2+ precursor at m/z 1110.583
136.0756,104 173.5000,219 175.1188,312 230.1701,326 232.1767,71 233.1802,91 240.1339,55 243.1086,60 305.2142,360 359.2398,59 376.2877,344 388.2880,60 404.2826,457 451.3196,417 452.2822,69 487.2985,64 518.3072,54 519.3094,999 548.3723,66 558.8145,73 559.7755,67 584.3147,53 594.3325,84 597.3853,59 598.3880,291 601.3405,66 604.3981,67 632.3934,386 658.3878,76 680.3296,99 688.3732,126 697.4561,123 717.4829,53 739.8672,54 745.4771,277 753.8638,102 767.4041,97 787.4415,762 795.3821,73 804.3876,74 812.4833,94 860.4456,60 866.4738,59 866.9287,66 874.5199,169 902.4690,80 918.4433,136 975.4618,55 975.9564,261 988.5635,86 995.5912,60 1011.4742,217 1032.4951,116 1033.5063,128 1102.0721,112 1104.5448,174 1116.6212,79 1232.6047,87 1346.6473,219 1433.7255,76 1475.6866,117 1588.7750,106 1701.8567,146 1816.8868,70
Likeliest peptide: (+304.21)-VDILENQAMDVSNQLAR (confidence 99%)
Mods: a TMTpro tag on the N-terminus | Molecular formula: C87[13C]7H159N25[15N]2O32S | Theoretical neutral mass: 2219.1541 Da | Explained intensity: 61% | Observed mass: 2219.151 Da | Order not shown by the fragments: L15-A16
Ion assignments:
136.0756,104 [unassigned] 173.5000,219 [unassigned] 175.1188,312 [y1+] 230.1701,326 [unassigned] 232.1767,71 [unassigned] 233.1802,91 [unassigned] 240.1339,55 [unassigned] 243.1086,60 [int(NQ)] 305.2142,360 [intact tag] 359.2398,59 [y3+] 376.2877,344 [a1+] 388.2880,60 [unassigned] 404.2826,457 [b1+] 451.3196,417 [unassigned] 452.2822,69 [unassigned] 487.2985,64 [y4+] 518.3072,54 [unassigned] 519.3094,999 [b2+] 548.3723,66 [unassigned] 558.8145,73 [unassigned] 559.7755,67 [unassigned] 584.3147,53 [y5-NH3+] 594.3325,84 [unassigned] 597.3853,59 [unassigned] 598.3880,291 [unassigned] 601.3405,66 [y5+] 604.3981,67 [a3+] 632.3934,386 [b3+] 658.3878,76 [unassigned] 680.3296,99 [unassigned] 688.3732,126 [y6+] 697.4561,123 [unassigned] 717.4829,53 [a4+] 739.8672,54 [unassigned] 745.4771,277 [b4+] 753.8638,102 [unassigned] 767.4041,97 [unassigned] 787.4415,762 [y7+] 795.3821,73 [unassigned] 804.3876,74 [unassigned] 812.4833,94 [unassigned] 860.4456,60 [unassigned] 866.4738,59 [unassigned] 866.9287,66 [unassigned] 874.5199,169 [b5+] 902.4690,80 [y8+] 918.4433,136 [unassigned] 975.4618,55 [unassigned] 975.9564,261 [unassigned] 988.5635,86 [b6+] 995.5912,60 [unassigned] 1011.4742,217 [unassigned] 1032.4951,116 [unassigned] 1033.5063,128 [y9+] 1102.0721,112 [p-NH3++] 1104.5448,174 [y10+] 1116.6212,79 [b7+] 1232.6047,87 [y11+] 1346.6473,219 [y12+] 1433.7255,76 [b10+] 1475.6866,117 [y13+] 1588.7750,106 [y14+] 1701.8567,146 [y15+] 1816.8868,70 [y16+]

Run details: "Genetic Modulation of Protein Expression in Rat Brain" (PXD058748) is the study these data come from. Species: Rattus norvegicus. Recorded for this sample: material: whole brain. Digestion: trypsin. The peptide ions were fragmented by HCD; the mass spectrometer was Orbitrap Fusion.